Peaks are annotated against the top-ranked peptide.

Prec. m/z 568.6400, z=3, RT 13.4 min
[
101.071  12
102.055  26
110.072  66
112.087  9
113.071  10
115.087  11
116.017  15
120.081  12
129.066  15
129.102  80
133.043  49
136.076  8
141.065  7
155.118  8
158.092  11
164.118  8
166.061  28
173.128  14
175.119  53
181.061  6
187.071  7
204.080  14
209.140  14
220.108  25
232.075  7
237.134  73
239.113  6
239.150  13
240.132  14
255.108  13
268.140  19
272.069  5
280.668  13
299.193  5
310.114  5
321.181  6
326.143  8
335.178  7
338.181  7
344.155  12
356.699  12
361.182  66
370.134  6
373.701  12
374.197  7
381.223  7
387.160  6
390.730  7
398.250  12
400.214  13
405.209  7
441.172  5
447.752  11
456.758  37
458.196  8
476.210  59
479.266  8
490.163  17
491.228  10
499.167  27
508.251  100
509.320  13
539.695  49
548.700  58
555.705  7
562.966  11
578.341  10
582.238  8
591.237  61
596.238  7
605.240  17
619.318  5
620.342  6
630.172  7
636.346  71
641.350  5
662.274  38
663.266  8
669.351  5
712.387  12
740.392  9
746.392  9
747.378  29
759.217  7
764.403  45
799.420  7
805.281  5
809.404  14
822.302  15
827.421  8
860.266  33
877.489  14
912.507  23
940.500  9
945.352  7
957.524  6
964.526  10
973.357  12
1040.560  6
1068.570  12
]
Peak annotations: y1+ at 175.119, y3+ at 361.182, y4+ at 508.251, y5+ at 636.346, y6+ at 764.403, y7+ at 877.489, y8+ at 964.526, b2+ at 268.140, b3+ at 381.223, b4+ at 509.320, b5+ at 669.351, b5++ at 335.178, b6+ at 740.392, b7+ at 827.421, b8+ at 940.500, b9+ at 1068.570, y1-NH3+ at 158.092, y3-NH3+ at 344.155, y4-NH3+ at 491.228, y5-NH3+ at 619.318, y6-H2O+ at 746.392, y6-NH3+ at 747.378, y6-H2O++ at 373.701, y6-NH3++ at 374.197, b7-H2O+ at 809.404, b7-H2O++ at 405.209, a6+ at 712.387, a7+ at 799.420, a8+ at 912.507, p-NH3+++ at 562.966, immonium Q at 101.071, immonium E at 102.055, immonium R-NH3 at 112.087, immonium F at 120.081, immonium C(cam) at 133.043
Best match: [-17.0265]-QRLKC[+57.0215]ASLQKFGER [99%]
PTMs: cyclisation to pyroglutamate on the N-terminus and carbamidomethylation on C5; Chemical formula: C73H122N24O21S; Monoisotopic mass: 1702.8937 Da; Mass error: +2.6 ppm; Matched intensity: 39%; Backbone bonds with an ion: 11 of 13; Protein match: Albumin (ALB, P02768); Order taken from the database: Q1-R2, G12-E13

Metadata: Biological source: Homo sapiens. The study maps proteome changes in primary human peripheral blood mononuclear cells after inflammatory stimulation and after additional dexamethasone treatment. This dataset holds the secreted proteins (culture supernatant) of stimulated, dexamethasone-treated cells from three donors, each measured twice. Recorded for this sample: material: PBMC culture supernatant; treatment: inflammatory stimulation plus dexamethasone; method: Q Exactive LC-MS/MS. Cleavage enzyme: trypsin. Frag. method: HCD.